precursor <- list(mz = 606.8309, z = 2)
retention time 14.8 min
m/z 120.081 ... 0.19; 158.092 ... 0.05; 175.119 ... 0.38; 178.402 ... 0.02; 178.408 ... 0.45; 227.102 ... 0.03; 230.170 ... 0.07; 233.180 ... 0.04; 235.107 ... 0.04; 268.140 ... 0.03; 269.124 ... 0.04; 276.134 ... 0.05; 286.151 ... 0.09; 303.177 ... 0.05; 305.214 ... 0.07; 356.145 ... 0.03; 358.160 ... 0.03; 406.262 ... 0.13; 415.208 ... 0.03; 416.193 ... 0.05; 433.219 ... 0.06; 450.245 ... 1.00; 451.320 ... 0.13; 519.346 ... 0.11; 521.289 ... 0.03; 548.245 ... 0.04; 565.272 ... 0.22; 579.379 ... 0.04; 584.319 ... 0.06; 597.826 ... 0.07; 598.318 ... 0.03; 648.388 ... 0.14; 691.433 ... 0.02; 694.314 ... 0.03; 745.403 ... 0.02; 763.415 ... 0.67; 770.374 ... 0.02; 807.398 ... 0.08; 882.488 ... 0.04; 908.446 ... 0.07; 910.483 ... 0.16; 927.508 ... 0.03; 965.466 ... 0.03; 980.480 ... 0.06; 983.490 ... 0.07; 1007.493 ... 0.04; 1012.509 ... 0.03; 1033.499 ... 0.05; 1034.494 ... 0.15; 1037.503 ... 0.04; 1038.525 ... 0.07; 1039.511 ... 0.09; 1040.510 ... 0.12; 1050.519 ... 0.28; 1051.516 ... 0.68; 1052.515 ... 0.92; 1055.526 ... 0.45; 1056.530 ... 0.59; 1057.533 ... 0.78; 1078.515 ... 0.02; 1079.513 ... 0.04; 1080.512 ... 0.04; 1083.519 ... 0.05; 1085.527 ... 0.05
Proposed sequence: [+304.2071]-TLEDFQR
Reliability: 0.99
Next best: n/a
Molecular formula: C47[13C]7H86N12[15N]2O17
Monoisotopic mass: 1211.6471 Da
Precursor error: +0.1 ppm
Matched intensity: 38%
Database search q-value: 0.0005
Measured neutral mass: 1211.647 Da
Cleavage: one end was not made by the enzyme
Explained peaks:
120.081 immonium F
158.092 y1-NH3
175.119 y1
286.151 y2-NH3
303.177 y2
305.214 cleaved tag
358.160 int LED
406.262 b1
433.219 y3-NH3
450.245 y3
519.346 b2
548.245 y4-NH3
565.272 y4
597.826 parent-H2O²⁺
598.318 parent-NH3²⁺
648.388 b3
694.314 y5
745.403 b4-H2O
763.415 b4
807.398 y6
882.488 a5
910.483 b5

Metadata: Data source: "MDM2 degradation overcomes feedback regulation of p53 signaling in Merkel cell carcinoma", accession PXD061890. This sample is of Homo sapiens origin. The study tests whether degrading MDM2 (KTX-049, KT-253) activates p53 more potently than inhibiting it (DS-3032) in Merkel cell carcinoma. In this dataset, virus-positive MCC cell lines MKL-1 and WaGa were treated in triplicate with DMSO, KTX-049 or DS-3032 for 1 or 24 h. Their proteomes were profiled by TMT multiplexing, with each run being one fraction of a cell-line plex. Proteins were proteolysed with trypsin. The instrument was Orbitrap Fusion Lumos, and the fragmentation method was HCD.